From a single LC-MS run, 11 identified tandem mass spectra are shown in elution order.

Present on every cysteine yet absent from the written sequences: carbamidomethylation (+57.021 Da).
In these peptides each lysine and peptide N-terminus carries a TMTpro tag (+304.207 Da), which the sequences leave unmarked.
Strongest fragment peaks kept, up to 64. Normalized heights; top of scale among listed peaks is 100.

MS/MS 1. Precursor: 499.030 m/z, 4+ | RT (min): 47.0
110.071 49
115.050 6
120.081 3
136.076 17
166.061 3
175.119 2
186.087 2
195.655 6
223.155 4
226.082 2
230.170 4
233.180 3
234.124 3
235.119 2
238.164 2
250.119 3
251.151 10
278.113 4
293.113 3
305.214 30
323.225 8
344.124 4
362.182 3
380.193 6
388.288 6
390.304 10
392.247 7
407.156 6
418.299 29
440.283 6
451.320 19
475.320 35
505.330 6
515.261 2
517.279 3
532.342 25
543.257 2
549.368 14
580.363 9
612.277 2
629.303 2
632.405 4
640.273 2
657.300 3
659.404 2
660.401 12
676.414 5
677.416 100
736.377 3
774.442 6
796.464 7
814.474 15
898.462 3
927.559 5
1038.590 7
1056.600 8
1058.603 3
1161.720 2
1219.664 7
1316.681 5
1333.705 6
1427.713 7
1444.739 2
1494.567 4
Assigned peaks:
imm H: 110.071
internal GG: 115.050
imm Y: 136.076
internal GQ: 186.087
internal LH-CO: 223.155
internal HP: 235.119
internal NY-CO: 250.119
internal LH: 251.151
internal NY: 278.113
internal YE: 293.113
cleaved tag: 305.214
internal ELH-H2O: 362.182
internal ELH: 380.193
a1: 390.304
internal NYE: 407.156
b1: 418.299
y1: 451.320
b2: 475.320
b3: 532.342
internal YELH: 543.257
y2: 580.363
a4: 632.405
y3-H2O: 659.404
b4: 660.401
y3: 677.416
b5: 774.442
y4-H2O: 796.464
y4: 814.474
y5: 927.559
y6-H2O: 1038.590
y6: 1056.600
y7: 1219.664
b9: 1316.681
y8: 1333.705
y9-NH3: 1444.739
Interpretation: LGGQNYELHPEK
Probability correct: 99%
Modifications: only the fixed ones | Calculated monoisotopic mass: 1992.0926 Da | Bond coverage: 11 of 11 | Measured neutral mass: 1992.091 Da

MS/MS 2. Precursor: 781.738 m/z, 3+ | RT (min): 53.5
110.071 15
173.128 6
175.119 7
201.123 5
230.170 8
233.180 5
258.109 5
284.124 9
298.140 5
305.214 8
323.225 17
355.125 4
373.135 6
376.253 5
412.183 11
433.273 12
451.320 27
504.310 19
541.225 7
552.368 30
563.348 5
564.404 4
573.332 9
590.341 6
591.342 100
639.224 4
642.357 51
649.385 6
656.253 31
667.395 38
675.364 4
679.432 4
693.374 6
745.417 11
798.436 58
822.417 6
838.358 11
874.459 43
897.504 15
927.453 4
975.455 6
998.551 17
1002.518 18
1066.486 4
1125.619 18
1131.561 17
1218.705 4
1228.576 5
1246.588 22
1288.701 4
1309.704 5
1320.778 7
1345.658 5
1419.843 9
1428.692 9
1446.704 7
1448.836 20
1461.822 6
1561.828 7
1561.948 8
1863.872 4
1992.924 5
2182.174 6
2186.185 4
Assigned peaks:
internal VT-CO: 173.128
internal VT: 201.123
internal EQ: 258.109
internal PGE: 284.124
cleaved tag: 305.214
internal QED-H2O: 355.125
internal QED: 373.135
internal PGEQ: 412.183
b1: 433.273
y1: 451.320
b2: 504.310
internal PGEQE: 541.225
y2: 552.368
a3: 563.348
b3-H2O: 573.332
b3: 591.342
y3-H2O: 649.385
internal PGEQED: 656.253
y3: 667.395
b5: 745.417
y4: 798.436
b6: 874.459
y5: 897.504
y6: 998.551
b7: 1002.518
b8: 1131.561
b9-H2O: 1228.576
b9: 1246.588
b10: 1345.658
b11-H2O: 1428.692
b11: 1446.704
Interpretation: QASPGEQEDVTVMDTK
Probability correct: 99%
Modifications: only the fixed ones | Calculated monoisotopic mass: 2342.1921 Da | Bond coverage: 14 of 15 | Measured neutral mass: 2342.192 Da

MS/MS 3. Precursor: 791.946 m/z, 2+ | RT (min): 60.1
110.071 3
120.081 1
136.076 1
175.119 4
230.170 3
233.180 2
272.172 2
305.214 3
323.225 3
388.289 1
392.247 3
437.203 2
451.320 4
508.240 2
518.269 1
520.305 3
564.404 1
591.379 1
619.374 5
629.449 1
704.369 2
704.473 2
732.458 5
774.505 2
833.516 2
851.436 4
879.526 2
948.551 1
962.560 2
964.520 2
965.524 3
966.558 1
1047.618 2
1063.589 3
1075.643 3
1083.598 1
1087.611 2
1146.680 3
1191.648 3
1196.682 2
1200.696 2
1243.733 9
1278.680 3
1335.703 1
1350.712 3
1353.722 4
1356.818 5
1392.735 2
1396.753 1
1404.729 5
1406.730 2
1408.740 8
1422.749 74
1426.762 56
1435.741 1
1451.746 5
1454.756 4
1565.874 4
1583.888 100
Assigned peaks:
imm F: 120.081
y1: 175.119
cleaved tag: 305.214
b1: 392.247
y5: 518.269
b2: 520.305
a3: 591.379
b3: 619.374
y7: 704.369
b4: 732.458
y8: 851.436
b5: 879.526
b6-H2O: 948.551
y9: 964.520
b6: 966.558
b7-H2O: 1047.618
y10: 1063.589
y11: 1191.648
Interpretation: SQVLFSVSQGAR
Probability correct: 90%
Modifications: only the fixed ones | Calculated monoisotopic mass: 1581.8799 Da | Bond coverage: 8 of 11 | Measured neutral mass: 1581.877 Da

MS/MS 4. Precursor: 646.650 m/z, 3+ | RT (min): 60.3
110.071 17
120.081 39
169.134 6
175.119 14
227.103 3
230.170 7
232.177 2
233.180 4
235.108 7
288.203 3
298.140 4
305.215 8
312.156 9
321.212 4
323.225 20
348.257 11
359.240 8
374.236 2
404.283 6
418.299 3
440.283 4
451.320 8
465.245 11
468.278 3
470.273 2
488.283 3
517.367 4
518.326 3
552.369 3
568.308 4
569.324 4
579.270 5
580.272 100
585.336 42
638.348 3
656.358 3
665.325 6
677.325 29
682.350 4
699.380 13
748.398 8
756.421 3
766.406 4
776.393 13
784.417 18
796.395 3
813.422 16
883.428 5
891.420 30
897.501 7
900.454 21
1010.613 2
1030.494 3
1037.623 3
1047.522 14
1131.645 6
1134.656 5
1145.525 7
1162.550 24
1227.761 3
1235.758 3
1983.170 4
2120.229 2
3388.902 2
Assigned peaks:
imm F: 120.081
y1: 175.119
internal PE: 227.103
internal FS: 235.108
y2: 288.203
internal PEA: 298.140
cleaved tag: 305.215
internal DPV: 312.156
y3: 359.240
b1: 465.245
y4-H2O: 470.273
y4: 488.283
y5-NH3: 568.308
b2: 580.272
y5: 585.336
b3: 677.325
y6-NH3: 682.350
y6: 699.380
a4: 748.398
b4: 776.393
y7-NH3: 796.395
y7: 813.422
y8-NH3: 883.428
b5: 891.420
y8: 900.454
y9-NH3: 1030.494
y9: 1047.522
y10-NH3: 1145.525
y10: 1162.550
Interpretation: CDPVDFSNNPEALR
Probability correct: 99%
Modifications: only the fixed ones | Calculated monoisotopic mass: 1936.9274 Da | Bond coverage: 13 of 13 | Measured neutral mass: 1936.928 Da

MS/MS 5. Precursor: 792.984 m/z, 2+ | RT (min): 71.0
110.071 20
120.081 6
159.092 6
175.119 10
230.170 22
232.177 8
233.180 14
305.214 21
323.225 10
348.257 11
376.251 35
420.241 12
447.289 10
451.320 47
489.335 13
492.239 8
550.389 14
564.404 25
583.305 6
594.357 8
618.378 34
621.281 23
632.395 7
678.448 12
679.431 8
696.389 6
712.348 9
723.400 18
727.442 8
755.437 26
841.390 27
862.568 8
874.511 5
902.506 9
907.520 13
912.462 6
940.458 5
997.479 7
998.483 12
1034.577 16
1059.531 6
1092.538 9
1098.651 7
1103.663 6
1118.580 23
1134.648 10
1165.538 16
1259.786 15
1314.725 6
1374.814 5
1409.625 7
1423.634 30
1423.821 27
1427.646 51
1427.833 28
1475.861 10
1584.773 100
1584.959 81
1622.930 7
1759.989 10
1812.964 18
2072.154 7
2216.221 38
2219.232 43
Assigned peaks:
imm F: 120.081
cleaved tag: 305.214
a1: 348.257
b1: 376.251
b2: 447.289
y1: 451.320
y2: 550.389
b3: 594.357
y3: 678.448
b4: 723.400
y5: 862.568
b6: 907.520
b8: 1134.648
parent: 1584.959
Interpretation: AAFEALQVK
Probability correct: 99%
Modifications: only the fixed ones | Calculated monoisotopic mass: 1583.9532 Da | Bond coverage: 7 of 8 | Measured neutral mass: 1583.953 Da

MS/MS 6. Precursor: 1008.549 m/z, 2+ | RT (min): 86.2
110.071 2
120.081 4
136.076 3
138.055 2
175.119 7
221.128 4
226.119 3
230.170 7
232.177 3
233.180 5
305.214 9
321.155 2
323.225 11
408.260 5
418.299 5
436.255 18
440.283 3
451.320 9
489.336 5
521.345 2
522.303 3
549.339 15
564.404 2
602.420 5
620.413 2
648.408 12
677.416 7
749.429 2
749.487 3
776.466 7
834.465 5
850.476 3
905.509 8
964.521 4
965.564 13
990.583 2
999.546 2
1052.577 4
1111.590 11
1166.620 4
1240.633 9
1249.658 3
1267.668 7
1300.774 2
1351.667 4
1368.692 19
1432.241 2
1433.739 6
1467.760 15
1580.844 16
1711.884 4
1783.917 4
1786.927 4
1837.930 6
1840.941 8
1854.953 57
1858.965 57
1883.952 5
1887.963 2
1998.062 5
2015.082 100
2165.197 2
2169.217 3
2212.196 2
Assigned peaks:
imm F: 120.081
imm Y: 136.076
y1: 175.119
cleaved tag: 305.214
y2-NH3: 321.155
a1: 408.260
b1: 436.255
a2: 521.345
y4: 522.303
b2: 549.339
a3: 620.413
b3: 648.408
y6: 749.429
b4: 776.466
y7: 850.476
b5: 905.509
y8: 964.521
parent-H2O++: 999.546
b6: 1052.577
y9: 1111.590
b7: 1166.620
y10: 1240.633
b8-H2O: 1249.658
b8: 1267.668
y11-NH3: 1351.667
y11: 1368.692
y12: 1467.760
y13: 1580.844
Interpretation: MLVQEFNTQVALYR
Probability correct: 99%
Modifications: only the fixed ones | Calculated monoisotopic mass: 2015.0835 Da | Bond coverage: 10 of 13 | Measured neutral mass: 2015.083 Da

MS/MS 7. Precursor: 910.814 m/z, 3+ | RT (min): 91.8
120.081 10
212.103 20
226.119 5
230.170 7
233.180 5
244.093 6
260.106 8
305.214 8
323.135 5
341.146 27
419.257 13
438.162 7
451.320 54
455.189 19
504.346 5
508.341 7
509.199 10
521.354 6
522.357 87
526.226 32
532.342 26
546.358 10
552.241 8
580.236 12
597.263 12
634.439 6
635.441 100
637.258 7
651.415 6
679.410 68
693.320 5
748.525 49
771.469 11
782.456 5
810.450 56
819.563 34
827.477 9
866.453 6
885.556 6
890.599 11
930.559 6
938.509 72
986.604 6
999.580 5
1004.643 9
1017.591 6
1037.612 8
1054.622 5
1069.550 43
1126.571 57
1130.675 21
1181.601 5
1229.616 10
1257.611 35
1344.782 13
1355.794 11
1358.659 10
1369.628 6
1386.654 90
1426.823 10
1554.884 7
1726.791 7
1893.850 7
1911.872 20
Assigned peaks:
imm F: 120.081
internal PN: 212.103
internal NE: 244.093
internal MQ: 260.106
cleaved tag: 305.214
internal EPN-H2O: 323.135
internal EPN: 341.146
b1: 419.257
y1: 451.320
internal PNEN: 455.189
a2: 504.346
y2: 522.357
internal PNENA: 526.226
b2: 532.342
internal PNENAA: 597.263
y3: 635.441
a3: 651.415
b3: 679.410
y4: 748.525
a4: 782.456
b4: 810.450
y5: 819.563
y6: 890.599
b5: 938.509
y7: 1004.643
b6: 1069.550
b7: 1126.571
a8: 1229.616
b8: 1257.611
y10: 1344.782
a9: 1358.659
b9-NH3: 1369.628
b9: 1386.654
b12: 1726.791
b14-H2O: 1893.850
b14: 1911.872
Interpretation: NLFMQMGMEPNENAAIIAK
Probability correct: 99%
Modifications: only the fixed ones | Calculated monoisotopic mass: 2729.4200 Da | Bond coverage: 16 of 18 | Measured neutral mass: 2729.420 Da

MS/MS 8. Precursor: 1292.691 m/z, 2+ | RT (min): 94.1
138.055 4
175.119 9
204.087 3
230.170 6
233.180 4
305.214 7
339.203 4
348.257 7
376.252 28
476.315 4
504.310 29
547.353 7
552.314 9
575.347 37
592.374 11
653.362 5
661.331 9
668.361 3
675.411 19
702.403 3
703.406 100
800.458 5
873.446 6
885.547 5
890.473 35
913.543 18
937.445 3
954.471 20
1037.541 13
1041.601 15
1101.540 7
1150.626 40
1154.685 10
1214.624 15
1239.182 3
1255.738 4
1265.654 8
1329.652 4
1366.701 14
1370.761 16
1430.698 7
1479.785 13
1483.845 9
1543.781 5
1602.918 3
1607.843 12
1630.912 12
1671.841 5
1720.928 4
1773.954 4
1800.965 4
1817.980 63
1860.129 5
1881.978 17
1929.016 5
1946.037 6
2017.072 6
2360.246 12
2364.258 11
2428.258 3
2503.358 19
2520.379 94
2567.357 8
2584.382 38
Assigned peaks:
y1: 175.119
cleaved tag: 305.214
internal QPI: 339.203
a1: 348.257
b1: 376.252
a2: 476.315
b2: 504.310
a3: 547.353
y4: 552.314
b3: 575.347
y5: 653.362
internal PIQLTD: 668.361
a4: 675.411
b4: 703.406
b5: 800.458
a6: 885.547
y8-CH4SO: 890.473
b6: 913.543
y8-NH3: 937.445
y8: 954.471
y9-CH4SO: 1037.541
b7: 1041.601
y9: 1101.540
y10-CH4SO: 1150.626
b8: 1154.685
y10: 1214.624
b9: 1255.738
y11-CH4SO: 1265.654
y11: 1329.652
y12-CH4SO: 1366.701
b10: 1370.761
y12: 1430.698
y13-CH4SO: 1479.785
b11: 1483.845
y13: 1543.781
a12: 1602.918
y14-CH4SO: 1607.843
b12: 1630.912
y14: 1671.841
y15-CH4SO: 1720.928
y16-CH4SO: 1817.980
y16: 1881.978
y17-CH4SO: 1946.037
y18-CH4SO: 2017.072
parent: 2584.382
Interpretation: AQAQPIQLTDLFPGM(+15.99)TYTLR
Probability correct: 98%
Modifications: oxidation on M15 | Calculated monoisotopic mass: 2583.3691 Da | Bond coverage: 15 of 19 | Measured neutral mass: 2583.367 Da

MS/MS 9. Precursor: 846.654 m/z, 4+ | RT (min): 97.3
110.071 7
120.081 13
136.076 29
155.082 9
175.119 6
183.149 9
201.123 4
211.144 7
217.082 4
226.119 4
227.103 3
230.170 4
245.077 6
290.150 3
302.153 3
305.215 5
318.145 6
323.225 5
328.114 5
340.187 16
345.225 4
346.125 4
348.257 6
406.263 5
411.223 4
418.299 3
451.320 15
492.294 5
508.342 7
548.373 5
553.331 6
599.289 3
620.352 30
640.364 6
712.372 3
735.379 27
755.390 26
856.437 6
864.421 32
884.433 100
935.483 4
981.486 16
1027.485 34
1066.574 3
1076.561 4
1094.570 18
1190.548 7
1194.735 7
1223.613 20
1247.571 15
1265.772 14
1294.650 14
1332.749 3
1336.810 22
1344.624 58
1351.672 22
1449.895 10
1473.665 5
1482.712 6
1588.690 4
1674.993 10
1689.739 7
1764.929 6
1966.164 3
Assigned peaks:
imm F: 120.081
imm Y: 136.076
internal PG: 155.082
y1: 175.119
internal PL-CO: 183.149
internal VT: 201.123
internal PL: 211.144
internal TD: 217.082
internal EP: 227.103
internal DE: 245.077
internal GMI: 302.153
cleaved tag: 305.215
internal PGY: 318.145
internal TDE-H2O: 328.114
internal EPL: 340.187
y3: 345.225
internal TDE: 346.125
b1: 406.263
internal PLEA: 411.223
y4: 492.294
b2: 553.331
internal PLEAGM: 599.289
y6: 620.352
b3: 640.364
y7: 735.379
b4: 755.390
a5: 856.437
y8: 864.421
b5: 884.433
b6: 981.486
y9: 1027.485
a7: 1066.574
b7-H2O: 1076.561
b7: 1094.570
y10: 1190.548
b8: 1223.613
y11: 1247.571
b9: 1294.650
y12: 1344.624
b10: 1351.672
y13: 1473.665
b11: 1482.712
y14: 1588.690
y15: 1689.739
Interpretation: TFSDEPLEAGMIVTDEPGYYEDGAFGIR
Probability correct: 99%
Modifications: only the fixed ones | Calculated monoisotopic mass: 3382.5876 Da | Bond coverage: 24 of 27 | Measured neutral mass: 3382.587 Da

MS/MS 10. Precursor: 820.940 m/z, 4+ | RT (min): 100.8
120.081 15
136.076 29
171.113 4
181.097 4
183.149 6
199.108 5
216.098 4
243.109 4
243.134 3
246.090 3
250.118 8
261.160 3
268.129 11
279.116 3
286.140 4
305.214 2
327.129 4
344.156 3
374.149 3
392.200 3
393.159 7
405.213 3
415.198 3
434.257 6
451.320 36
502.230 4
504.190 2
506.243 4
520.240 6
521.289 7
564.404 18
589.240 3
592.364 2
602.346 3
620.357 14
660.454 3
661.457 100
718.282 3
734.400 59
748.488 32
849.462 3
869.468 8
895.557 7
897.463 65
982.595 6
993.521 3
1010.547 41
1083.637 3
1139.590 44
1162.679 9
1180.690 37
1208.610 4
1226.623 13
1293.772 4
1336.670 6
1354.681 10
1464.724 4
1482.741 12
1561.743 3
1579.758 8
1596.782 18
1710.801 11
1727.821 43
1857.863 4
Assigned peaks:
imm F: 120.081
imm Y: 136.076
internal PT-CO: 171.113
internal PT-H2O: 181.097
internal PT: 199.108
internal SQ: 216.098
internal QN: 243.109
internal LE: 243.134
internal NM: 246.090
internal FL: 261.160
internal PTS-H2O: 268.129
internal MF: 279.116
internal PTS: 286.140
cleaved tag: 305.214
internal SQQ: 344.156
internal QNM: 374.149
internal MFL: 392.200
internal NMF: 393.159
b1: 434.257
y1: 451.320
internal NMFL: 506.243
internal NYLE: 520.240
b2: 521.289
y2: 564.404
a3: 592.364
b3-H2O: 602.346
b3: 620.357
y3: 661.457
b4: 734.400
y4: 748.488
a5: 869.468
y5: 895.557
b5: 897.463
y6: 982.595
b6-NH3: 993.521
b6: 1010.547
y7: 1083.637
b7: 1139.590
y8-H2O: 1162.679
y8: 1180.690
b8-H2O: 1208.610
b8: 1226.623
y9: 1293.772
b9-H2O: 1336.670
b9: 1354.681
b10-H2O: 1464.724
b10: 1482.741
b11-NH3: 1579.758
b11: 1596.782
b12-NH3: 1710.801
b12: 1727.821
b13-NH3: 1857.863
Interpretation: ESVNYLESQQNMFLIPTSFSPLK
Probability correct: 99%
Modifications: only the fixed ones | Calculated monoisotopic mass: 3279.7346 Da | Bond coverage: 21 of 22 | Measured neutral mass: 3279.731 Da

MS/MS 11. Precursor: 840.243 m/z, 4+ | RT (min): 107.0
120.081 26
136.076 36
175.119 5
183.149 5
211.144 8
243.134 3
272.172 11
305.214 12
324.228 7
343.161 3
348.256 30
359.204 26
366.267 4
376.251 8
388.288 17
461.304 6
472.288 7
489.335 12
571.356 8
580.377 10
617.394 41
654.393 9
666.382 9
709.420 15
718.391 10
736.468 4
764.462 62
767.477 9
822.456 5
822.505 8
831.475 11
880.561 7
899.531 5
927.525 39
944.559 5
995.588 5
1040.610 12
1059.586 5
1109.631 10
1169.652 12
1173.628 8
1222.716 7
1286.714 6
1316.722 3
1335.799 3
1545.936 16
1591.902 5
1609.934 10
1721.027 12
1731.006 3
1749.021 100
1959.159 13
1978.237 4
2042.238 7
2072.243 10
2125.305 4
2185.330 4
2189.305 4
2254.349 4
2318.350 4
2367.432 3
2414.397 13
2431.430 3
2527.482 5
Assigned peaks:
imm F: 120.081
imm Y: 136.076
y1: 175.119
internal PL-CO: 183.149
internal PL: 211.144
internal LE: 243.134
y2: 272.172
cleaved tag: 305.214
internal PLL: 324.228
internal LND: 343.161
a1: 348.256
y3: 359.204
b1: 376.251
y4: 472.288
b2: 489.335
y5: 571.356
internal FK: 580.377
b3: 617.394
y6-CH4SO: 654.393
internal PLLLND: 666.382
internal EFK: 709.420
y6: 718.391
a4: 736.468
b4: 764.462
y7-CH4SO: 767.477
internal LEFK: 822.505
y7: 831.475
y8-CH4SO: 880.561
a5: 899.531
b5: 927.525
y8: 944.559
y9-CH4SO: 995.588
b6: 1040.610
y9: 1059.586
y10-CH4SO: 1109.631
b7: 1169.652
y10: 1173.628
y11-CH4SO: 1222.716
y11: 1286.714
b8: 1316.722
y12-CH4SO: 1335.799
y14-CH4SO: 1545.936
y14: 1609.934
a9: 1721.027
b9-H2O: 1731.006
b9: 1749.021
b11: 1959.159
y15-CH4SO: 1978.237
y15: 2042.238
b12: 2072.243
y16-CH4SO: 2125.305
b13: 2185.330
y16: 2189.305
y17-CH4SO: 2254.349
y17: 2318.350
y18-CH4SO: 2367.432
b15: 2414.397
y18: 2431.430
b16: 2527.482
Interpretation: AIQFYLEFKPLLLNDLLM(+15.99)VLSPR
Probability correct: 99%
Modifications: oxidation on M18 | Calculated monoisotopic mass: 3356.9431 Da | Bond coverage: 21 of 22 | Measured neutral mass: 3356.943 Da

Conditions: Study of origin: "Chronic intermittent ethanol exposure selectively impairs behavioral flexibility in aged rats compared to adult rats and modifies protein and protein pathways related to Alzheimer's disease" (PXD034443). Source organism: Rattus norvegicus. Hippocampus homogenized in 8 M urea/HEPES by sonication, reduced with TCEP, alkylated with iodoacetamide, trypsin digested; TMTpro labelled, fractionated, phosphopeptides enriched for phospho runs; analysed on Q Exactive HF. Recorded for this sample: material: hippocampus; time: aged (70 weeks old at start); tmt mix: ethanol gavage and water gavage rats; fraction: 12. Enzymatic digestion was performed using trypsin. Run on Q Exactive HF.